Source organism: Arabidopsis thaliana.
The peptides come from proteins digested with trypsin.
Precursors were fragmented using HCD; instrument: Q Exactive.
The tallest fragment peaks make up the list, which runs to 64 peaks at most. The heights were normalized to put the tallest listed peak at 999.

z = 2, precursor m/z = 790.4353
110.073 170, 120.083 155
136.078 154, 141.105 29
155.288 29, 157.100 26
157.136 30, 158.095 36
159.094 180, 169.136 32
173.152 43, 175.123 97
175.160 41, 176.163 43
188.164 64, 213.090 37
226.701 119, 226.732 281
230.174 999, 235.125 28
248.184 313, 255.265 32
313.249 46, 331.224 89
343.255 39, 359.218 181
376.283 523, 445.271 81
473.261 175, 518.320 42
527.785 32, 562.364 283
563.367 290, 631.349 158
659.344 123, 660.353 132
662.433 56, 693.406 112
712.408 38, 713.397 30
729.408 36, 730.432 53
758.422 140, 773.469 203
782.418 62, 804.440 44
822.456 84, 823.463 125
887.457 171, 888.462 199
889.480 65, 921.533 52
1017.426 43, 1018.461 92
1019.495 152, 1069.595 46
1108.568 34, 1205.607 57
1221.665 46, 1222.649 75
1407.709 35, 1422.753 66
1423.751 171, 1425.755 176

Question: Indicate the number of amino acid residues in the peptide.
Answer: 8 amino acid residues.

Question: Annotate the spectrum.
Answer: 376.283 [y1], 562.364 [y2], 693.406 [y3], 822.456 [y4], 921.533 [y5], 1221.665 [y7], 359.218 [b1], 473.261 [b2], 659.344 [b3], 758.422 [b4], 887.457 [b5], 804.440 [y4-18], 331.224 [a1], 445.271 [a2], 631.349 [a3], 159.094 [imm. W], 230.174 [tag ion]

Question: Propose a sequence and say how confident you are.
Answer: {"(tmt)-ENWVEMWK(tmt)": 0.99}

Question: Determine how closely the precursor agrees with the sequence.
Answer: Theory gives m/z 790.4208; the error is then +18.4 ppm.

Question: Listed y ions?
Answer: y1, y2, y3, y4, y5 and y7.